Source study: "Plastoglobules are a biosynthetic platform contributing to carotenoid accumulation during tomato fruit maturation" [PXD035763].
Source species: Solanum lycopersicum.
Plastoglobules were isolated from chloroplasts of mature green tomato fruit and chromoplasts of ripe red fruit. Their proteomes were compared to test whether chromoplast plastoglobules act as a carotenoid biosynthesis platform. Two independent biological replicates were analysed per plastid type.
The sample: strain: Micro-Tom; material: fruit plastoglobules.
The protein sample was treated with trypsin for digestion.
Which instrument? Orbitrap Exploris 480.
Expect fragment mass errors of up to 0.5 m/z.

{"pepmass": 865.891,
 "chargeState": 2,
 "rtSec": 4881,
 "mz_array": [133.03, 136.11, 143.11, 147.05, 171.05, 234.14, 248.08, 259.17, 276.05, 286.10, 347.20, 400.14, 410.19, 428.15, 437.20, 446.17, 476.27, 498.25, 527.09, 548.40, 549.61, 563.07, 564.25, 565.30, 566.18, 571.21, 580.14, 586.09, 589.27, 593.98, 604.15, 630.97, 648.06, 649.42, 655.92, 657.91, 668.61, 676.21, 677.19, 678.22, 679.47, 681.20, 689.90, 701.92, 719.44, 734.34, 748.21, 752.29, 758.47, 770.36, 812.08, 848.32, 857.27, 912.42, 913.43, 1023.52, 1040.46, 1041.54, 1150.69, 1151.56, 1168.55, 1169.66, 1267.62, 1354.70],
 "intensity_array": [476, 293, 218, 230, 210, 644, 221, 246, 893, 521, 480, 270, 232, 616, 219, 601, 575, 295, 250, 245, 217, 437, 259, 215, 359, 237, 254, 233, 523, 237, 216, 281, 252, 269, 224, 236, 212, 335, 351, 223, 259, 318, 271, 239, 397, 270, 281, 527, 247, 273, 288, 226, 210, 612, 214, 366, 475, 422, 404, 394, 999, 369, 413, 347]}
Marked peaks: 147.05 is y1+ +K; 234.14 is y2+ +S; 347.20 is y3+ +L; 476.27 is y4+ +E; 589.27 is y5+ +L; 752.29 is y6+ +Y; 912.42 is y7+ +C(+57.02); 1040.46 is y8+ +Q; 1168.55 is y9+ +Q; 1267.62 is y10+ +V; 1354.70 is y11+ +S; 276.05 is b2+ +DC(+57.02); 563.07 is b5+ +TSV; 734.34 is y6-H2O+; 446.17 is b4-H2O+; 248.08 is a2+; 136.11 is immonium Y; 913.43 is y7+ iso1; 1169.66 is y9+ iso1
Potential peptides:
1. DC(+57.02)TSVQQC(+57.02)YLELSK (confidence 99%)
Modifications: carbamidomethylation on C2 and carbamidomethylation on C8
Explained intensity: 41%
Observed mass: 1729.767 Da